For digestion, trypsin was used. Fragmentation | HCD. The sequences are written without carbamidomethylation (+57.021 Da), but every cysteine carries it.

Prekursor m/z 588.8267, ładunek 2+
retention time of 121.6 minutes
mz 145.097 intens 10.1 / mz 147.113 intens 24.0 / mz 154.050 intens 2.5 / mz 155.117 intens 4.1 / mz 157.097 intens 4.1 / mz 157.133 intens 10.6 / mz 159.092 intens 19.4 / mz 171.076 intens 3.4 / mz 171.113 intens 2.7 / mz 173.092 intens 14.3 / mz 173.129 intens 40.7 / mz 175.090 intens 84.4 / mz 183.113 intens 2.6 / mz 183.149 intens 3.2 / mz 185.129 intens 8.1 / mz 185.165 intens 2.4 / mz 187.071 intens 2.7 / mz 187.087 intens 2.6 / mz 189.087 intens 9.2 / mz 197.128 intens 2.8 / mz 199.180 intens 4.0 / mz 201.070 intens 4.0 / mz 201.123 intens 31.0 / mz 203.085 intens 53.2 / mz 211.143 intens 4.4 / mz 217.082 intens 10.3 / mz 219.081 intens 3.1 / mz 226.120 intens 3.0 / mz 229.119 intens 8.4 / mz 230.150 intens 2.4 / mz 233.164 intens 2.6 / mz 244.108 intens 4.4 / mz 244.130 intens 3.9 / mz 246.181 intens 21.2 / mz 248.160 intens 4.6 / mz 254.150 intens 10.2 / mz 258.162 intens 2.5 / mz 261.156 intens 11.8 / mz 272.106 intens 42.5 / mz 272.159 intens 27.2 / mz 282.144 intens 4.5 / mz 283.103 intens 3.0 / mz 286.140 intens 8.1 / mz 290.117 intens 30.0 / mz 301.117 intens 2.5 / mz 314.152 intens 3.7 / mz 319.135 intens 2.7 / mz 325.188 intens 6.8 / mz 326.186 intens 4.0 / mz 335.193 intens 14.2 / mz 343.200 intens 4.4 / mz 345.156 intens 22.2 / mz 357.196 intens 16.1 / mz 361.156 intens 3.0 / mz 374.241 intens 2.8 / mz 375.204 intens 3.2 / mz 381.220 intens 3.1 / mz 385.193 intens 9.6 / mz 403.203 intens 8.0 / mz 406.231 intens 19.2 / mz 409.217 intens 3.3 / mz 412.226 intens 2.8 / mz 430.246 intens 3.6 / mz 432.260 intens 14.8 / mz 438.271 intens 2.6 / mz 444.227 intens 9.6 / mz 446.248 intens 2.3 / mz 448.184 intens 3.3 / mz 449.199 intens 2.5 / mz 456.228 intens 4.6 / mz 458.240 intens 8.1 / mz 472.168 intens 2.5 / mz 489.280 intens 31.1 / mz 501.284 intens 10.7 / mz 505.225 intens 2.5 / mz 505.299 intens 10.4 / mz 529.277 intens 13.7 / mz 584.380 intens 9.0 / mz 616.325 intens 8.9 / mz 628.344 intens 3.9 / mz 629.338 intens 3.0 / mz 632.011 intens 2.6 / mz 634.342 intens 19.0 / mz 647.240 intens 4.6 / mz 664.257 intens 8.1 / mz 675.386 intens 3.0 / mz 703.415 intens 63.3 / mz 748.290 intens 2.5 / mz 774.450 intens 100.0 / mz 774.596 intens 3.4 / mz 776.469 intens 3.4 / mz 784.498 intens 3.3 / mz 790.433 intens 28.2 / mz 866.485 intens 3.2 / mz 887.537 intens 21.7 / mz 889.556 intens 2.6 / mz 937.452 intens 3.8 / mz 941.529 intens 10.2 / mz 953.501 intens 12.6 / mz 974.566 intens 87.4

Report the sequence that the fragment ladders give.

Precursor at m/z 588.8267 and 2+, hence neutral mass 1175.639 Da.

Stepping through the y ions from the C-terminus, beginning from water plus a proton (19.018):
y1 147.113: +128.095 = K
y2 246.181: +99.068 = V
y3 432.260: +186.079 = W
y4 489.280: +57.020 = G
y6 703.415: +214.135 = possibly L/I + T (order not shown)
y7 774.450: +71.035 = A
y8 887.537: +113.087 = L/I
y9 974.566: +87.029 = S
Subtracting the last y ion from MH+: 202.08 = possibly A + M, or T + T (order not shown)

Series: b; read from: N-terminus; start: a proton (1.007):
b2 203.085: +202.078 = possibly A + M, or D + S, or T + T (order not shown)
b3 290.117: +87.032 = S
b4 403.203: +113.086 = L/I

Result: (202.078 Da)SLA(214.135 Da)GWVK, incomplete where a mass is shown. Leu and Ile weigh the same, so both are written L.

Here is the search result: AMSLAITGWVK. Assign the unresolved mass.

202.078 Da is AM, whose residues add up to 202.078.
214.135 Da is IT, whose residues add up to 214.132.
Calculated mass 1175.637 Da; observed 1175.639 Da.

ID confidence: almost certain, 99%
Labelled peaks:
147.113	y(1) +K
246.181	y(2) +V
432.260	y(3) +W
489.280	y(4) +G
703.415	y(6) +IT
774.450	y(7) +A
887.537	y(8) +L
974.566	y(9) +S
203.085	b(2) +AM
290.117	b(3) +S
403.203	b(4) +L
272.106	b(3)-H2O
385.193	b(4)-H2O
456.228	b(5)-H2O
175.090	a(2)
375.204	a(4)
157.133	int LA-CO
173.129	int SL-CO
183.113	int SL-H2O
185.129	int LA
201.070	int MS-H2O
201.123	int SL
219.081	int MS
244.108	int GW
254.150	int SLA-H2O
272.159	int SLA
345.156	int TGW
444.227	int TGWV
458.240	int ITGW
159.092	imm(W)
Probably co-isolated: SEEGNFFYGVEVASTK, 3+, precursor 588.61. Ions: b(2) 217.082, y(2) 248.160, y(3) 335.193, y(4) 406.231, y(5) 505.299, y(6) 634.342, b(6) 664.257, y(8) 790.433